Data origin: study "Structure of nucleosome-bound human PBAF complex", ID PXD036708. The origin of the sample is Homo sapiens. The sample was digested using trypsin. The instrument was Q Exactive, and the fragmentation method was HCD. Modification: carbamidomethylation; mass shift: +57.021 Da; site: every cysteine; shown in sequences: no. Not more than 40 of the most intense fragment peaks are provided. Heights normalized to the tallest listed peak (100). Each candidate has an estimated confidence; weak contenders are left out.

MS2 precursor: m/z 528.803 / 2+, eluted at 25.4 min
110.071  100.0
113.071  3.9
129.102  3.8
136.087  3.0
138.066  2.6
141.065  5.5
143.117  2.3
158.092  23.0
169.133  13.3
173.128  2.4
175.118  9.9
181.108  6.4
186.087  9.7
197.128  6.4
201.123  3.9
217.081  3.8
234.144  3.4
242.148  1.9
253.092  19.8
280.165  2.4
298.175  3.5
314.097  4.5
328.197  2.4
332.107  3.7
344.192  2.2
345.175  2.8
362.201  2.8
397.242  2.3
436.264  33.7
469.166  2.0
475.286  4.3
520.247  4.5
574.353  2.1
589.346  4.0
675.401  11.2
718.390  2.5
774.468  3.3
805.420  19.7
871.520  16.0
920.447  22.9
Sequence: NAPVTVIQSK
Confidence in the match: confident
Mods: none; Elemental formula: C46H81N13O15; Bonds covered: 7 of 9; Organism: Homo sapiens; Cleavage: one end was not made by the enzyme; Residues whose order the peaks leave open: N1-A2, S9-K10
Ion assignments:
110.071  100.0 = unknown
113.071  3.9 = unknown
129.102  3.8 = y1-H2O
136.087  3.0 = unknown
138.066  2.6 = unknown
141.065  5.5 = unknown
143.117  2.3 = unknown
158.092  23.0 = a2
169.133  13.3 = unknown
173.128  2.4 = unknown
175.118  9.9 = unknown
181.108  6.4 = unknown
186.087  9.7 = b2
197.128  6.4 = unknown
201.123  3.9 = unknown
217.081  3.8 = unknown
234.144  3.4 = y2
242.148  1.9 = unknown
253.092  19.8 = unknown
280.165  2.4 = int(PVT-H2O)
298.175  3.5 = int(PVT)
314.097  4.5 = unknown
328.197  2.4 = unknown
332.107  3.7 = unknown
344.192  2.2 = y3-H2O
345.175  2.8 = y3-NH3
362.201  2.8 = y3
397.242  2.3 = int(PVTV)
436.264  33.7 = y8(2+)
469.166  2.0 = unknown
475.286  4.3 = y4
520.247  4.5 = unknown
574.353  2.1 = y5
589.346  4.0 = unknown
675.401  11.2 = y6
718.390  2.5 = unknown
774.468  3.3 = y7
805.420  19.7 = unknown
871.520  16.0 = y8
920.447  22.9 = unknown